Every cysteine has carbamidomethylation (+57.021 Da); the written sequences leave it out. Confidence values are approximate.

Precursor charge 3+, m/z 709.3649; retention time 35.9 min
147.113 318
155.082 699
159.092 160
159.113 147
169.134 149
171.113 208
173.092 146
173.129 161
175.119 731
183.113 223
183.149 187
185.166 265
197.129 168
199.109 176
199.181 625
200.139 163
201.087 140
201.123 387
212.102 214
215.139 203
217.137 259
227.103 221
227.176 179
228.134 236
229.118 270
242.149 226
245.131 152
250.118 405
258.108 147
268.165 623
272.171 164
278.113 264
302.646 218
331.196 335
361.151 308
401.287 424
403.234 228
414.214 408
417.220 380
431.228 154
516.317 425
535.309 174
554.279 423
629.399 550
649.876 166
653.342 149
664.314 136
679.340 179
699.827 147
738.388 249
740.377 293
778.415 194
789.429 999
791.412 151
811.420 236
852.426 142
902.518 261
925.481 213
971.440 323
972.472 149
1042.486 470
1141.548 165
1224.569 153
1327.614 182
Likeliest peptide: IIPGLYAAGEVACASVHGANR
Posterior probability: 99%
Modified residues: only the fixed ones; Elemental formula: C92H148N28O28S; Theoretical neutral mass: 2125.0739 Da; Mass error: -0.5 ppm; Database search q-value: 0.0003; Precursor neutral mass: 2125.073 Da; Order not shown by the fragments: P3-A7, G9-E10, G18-N20
Matched peaks:
y1 175.12
a2 199.18
b2 227.18
AGE internal 258.11
IPG internal 268.17
y4 417.22
PGLY internal 431.23
y5 554.28
y6 653.34
y13++ 664.31
y14++ 699.83
y7 740.38
y8 811.42
y9 971.44
y10 1042.49
y11 1141.55
y13 1327.61

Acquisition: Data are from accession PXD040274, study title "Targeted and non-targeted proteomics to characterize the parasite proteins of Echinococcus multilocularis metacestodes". The specimen is from Echinococcus multilocularis. Sample conditions: material: metacestode vesicle tissue; method: nanoLC C18, Q Exactive, data-dependent label-free. Peptides were generated by digestion with trypsin. The experiment used HCD for fragmentation.